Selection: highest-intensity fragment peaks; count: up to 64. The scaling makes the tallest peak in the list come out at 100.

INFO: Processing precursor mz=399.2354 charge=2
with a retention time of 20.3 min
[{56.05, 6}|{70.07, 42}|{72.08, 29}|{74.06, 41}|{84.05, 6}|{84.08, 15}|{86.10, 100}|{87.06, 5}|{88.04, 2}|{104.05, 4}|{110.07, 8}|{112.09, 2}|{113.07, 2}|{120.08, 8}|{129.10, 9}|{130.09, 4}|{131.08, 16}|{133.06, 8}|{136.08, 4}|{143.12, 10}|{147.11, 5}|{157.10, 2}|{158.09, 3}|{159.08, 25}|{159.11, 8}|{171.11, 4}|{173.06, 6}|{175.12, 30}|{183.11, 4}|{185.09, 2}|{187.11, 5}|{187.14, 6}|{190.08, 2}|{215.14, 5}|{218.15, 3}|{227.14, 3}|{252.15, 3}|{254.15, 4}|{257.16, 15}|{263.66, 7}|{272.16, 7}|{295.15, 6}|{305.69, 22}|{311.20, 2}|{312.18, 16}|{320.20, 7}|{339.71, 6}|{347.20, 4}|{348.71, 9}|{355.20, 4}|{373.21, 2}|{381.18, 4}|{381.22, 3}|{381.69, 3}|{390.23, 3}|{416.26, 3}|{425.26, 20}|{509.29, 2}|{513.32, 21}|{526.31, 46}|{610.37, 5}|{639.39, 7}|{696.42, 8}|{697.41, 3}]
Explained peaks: a1 at 74.06 | immonium L/I at 86.10 | immonium H at 110.07 | immonium R-NH3 at 112.09 | a2 at 131.08 | int GL-CO at 143.12 | y1-NH3 at 158.09 | b2 at 159.08 | int GL at 171.11 | y1 at 175.12 | int LT-CO at 187.14 | int LT at 215.14 | b3-H2O at 254.15 | y4^2 at 263.66 | b3 at 272.16 | y2-NH3 at 295.15 | y5-H2O^2 at 311.20 | y2 at 312.18 | y5^2 at 320.20 | y6-H2O^2 at 339.71 | y6^2 at 348.71 | b4-H2O at 355.20 | b4 at 373.21 | parent-H2O^2 at 390.23 | y3 at 425.26 | y4-NH3 at 509.29 | y4 at 526.31 | y5 at 639.39 | y6 at 696.42
Best hit: TGLTLHR (confident)
Formula: C34H60N12O10
Theoretical neutral mass: 796.4555 Da
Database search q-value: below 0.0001
Protein match: Uncharacterized protein (FUG_LOCUS122077, A0A4U9F712)
Protein positions: 177-183
Observed mass: 796.456 Da
Residues whose order the peaks leave open: none

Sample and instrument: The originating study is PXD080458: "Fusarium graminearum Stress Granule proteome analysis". Sample origin: Fusarium graminearum. Recorded for this sample: extract: stress granule-enriched fraction. Protease used: trypsin. The experiment used Q Exactive as its mass spectrometer.